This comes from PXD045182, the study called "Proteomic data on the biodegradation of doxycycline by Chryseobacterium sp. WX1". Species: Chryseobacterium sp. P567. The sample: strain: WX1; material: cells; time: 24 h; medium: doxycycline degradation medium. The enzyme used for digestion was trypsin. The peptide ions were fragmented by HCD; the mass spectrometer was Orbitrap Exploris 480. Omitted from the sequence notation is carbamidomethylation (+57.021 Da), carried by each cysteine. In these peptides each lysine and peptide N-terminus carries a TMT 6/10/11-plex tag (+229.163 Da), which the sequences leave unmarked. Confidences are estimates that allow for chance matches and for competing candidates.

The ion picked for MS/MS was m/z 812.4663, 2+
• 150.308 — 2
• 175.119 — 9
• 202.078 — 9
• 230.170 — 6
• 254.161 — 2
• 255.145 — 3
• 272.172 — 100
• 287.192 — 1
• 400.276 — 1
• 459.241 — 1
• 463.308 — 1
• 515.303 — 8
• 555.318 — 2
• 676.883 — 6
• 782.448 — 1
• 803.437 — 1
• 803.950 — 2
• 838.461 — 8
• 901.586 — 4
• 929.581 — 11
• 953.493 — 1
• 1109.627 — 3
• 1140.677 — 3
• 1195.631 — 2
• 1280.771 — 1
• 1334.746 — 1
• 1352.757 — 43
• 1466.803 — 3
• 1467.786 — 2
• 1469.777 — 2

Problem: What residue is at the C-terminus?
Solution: Arginine (R)

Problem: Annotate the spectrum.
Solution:
  175.119 y1 +R
  272.172 y2 +P
  1109.627 y8
  555.318 y8 2+
  287.192 b1 +G
  400.276 b2 +I
  515.303 b3 +D
  929.581 b5 +GK
  1140.677 b7 +PN
  1352.757 b9 +PD
  676.883 b9 2+
  254.161 y2-H2O
  255.145 y2-NH3
  1334.746 b9-H2O
  901.586 a5
  803.950 parent-NH3 2+
  230.170 tag ion

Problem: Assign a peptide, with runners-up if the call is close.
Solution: GIDGKPNPDPR
Reliability: confident, 99%
Close rivals: none